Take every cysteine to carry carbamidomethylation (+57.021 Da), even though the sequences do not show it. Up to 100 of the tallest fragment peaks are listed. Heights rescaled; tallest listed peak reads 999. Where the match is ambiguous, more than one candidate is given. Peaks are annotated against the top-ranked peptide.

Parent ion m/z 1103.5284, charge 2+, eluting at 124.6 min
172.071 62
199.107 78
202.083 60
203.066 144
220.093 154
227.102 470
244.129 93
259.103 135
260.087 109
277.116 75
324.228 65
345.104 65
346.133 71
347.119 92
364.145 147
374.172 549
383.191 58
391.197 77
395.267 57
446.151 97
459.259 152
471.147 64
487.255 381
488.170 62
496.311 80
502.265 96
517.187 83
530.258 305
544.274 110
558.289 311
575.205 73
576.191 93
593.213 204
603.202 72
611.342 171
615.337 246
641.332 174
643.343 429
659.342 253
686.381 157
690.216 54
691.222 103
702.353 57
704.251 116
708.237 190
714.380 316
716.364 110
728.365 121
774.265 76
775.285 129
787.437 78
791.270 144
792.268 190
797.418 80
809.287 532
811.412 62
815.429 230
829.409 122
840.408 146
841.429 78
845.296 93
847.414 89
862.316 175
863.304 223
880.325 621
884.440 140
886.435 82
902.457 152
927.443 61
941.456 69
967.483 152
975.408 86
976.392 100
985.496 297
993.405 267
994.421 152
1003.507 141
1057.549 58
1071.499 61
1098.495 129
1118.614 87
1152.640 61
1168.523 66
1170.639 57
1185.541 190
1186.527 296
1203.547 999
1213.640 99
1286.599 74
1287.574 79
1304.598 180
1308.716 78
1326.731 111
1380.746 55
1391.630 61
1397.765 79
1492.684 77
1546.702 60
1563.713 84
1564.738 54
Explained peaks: 172.071 (internal GN), 199.107 (internal TP), 202.083 (y2-H2O), 203.066 (y2-NH3), 220.093 (y2), 227.102 (internal PE), 259.103 (y3-H2O), 260.087 (y3-NH3), 277.116 (y3), 324.228 (internal PLL), 345.104 (internal DGGD), 346.133 (y4-H2O), 347.119 (y4-NH3), 364.145 (y4), 374.172 (internal PEF), 383.191 (b4), 395.267 (internal PLLA), 487.255 (internal PEFI), 496.311 (internal PLLAT), 502.265 (a5), 530.258 (b5), 558.289 (internal PEFIA), 575.205 (y7-H2O), 576.191 (y7-NH3), 593.213 (y7), 611.342 (internal PLLATD), 643.343 (b6), 659.342 (internal PEFIAT), 686.381 (a7), 691.222 (y8-NH3), 708.237 (y8), 714.380 (b7), 787.437 (a8), 791.270 (y9-H2O), 792.268 (y9-NH3), 797.418 (b8-H2O), 809.287 (y9), 815.429 (b8), 862.316 (y10-H2O), 863.304 (y10-NH3), 880.325 (y10), 884.440 (b9-H2O), 902.457 (b9), 975.408 (y11-H2O), 976.392 (y11-NH3), 985.496 (b10-H2O), 993.405 (y11), 1003.507 (b10), 1185.541 (y13-H2O), 1186.527 (y13-NH3), 1203.547 (y13), 1213.640 (b12), 1286.599 (y14-H2O), 1287.574 (y14-NH3), 1304.598 (y14), 1308.716 (b13-H2O), 1326.731 (b13), 1391.630 (y15), 1397.765 (b14), 1492.684 (y16), 1546.702 (y17-NH3), 1563.713 (y17)
Sequence: GVPEFIATSTPLLATDGGDSGNS (0.99)
Molecular formula: C94H148N24O37
Theoretical neutral mass: 2205.0437 Da
Bonds covered: 15 of 22
Species: Rhizobium johnstonii
Observed mass: 2205.042 Da
Order not shown by the fragments: G1-E4, P11-L12, G17-D19, N22-S23

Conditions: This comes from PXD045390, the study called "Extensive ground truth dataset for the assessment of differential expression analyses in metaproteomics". The protease used was trypsin. Acquired on Orbitrap Exploris 480 with HCD.